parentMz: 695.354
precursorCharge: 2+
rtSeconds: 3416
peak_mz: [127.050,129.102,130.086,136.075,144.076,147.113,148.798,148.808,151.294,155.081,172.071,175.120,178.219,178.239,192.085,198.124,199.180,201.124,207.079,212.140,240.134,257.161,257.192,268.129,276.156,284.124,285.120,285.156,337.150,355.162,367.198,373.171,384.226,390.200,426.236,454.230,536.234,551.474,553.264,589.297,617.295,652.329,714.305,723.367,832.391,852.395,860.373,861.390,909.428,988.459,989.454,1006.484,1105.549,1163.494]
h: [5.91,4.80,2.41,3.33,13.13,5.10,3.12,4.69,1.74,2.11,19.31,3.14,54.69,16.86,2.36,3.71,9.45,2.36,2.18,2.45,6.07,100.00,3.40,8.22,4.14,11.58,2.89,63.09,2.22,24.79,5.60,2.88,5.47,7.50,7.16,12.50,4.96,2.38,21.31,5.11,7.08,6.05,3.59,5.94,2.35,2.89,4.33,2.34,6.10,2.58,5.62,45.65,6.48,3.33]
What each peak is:
- 147.11: y1
- 276.16: y2
- 390.20: y3
- 553.26: y4
- 652.33: y5
- 723.37: y6
- 852.40: y7
- 909.43: y8
- 1006.48: y9
- 1105.55: y10
- 172.07: b1
- 285.16: b2
- 384.23: b3
- 129.10: y1-H2O
- 130.09: y1-NH3
- 373.17: y3-NH3
- 536.23: y4-NH3
- 988.46: y9-H2O
- 989.45: y9-NH3
- 268.13: b2-NH3
- 367.20: b3-NH3
- 144.08: a1
- 257.16: a2
- 155.08: internal PG
- 284.12: internal PGE
- 355.16: internal PGEA
- 454.23: internal PGEAV
- 617.30: internal PGEAVY
- 136.08: imm Y
Top candidate: (+57.02)-NLVPGEAVYNEK [80%]
Neutral mass: 1388.693 Da

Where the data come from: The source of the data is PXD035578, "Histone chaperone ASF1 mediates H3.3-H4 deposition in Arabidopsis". Derived from Arabidopsis thaliana. Sample conditions: strain: Col-0; method: IP-MS, 140 min gradient, Orbitrap. Cleaved with trypsin. MS/MS fragmentation: HCD.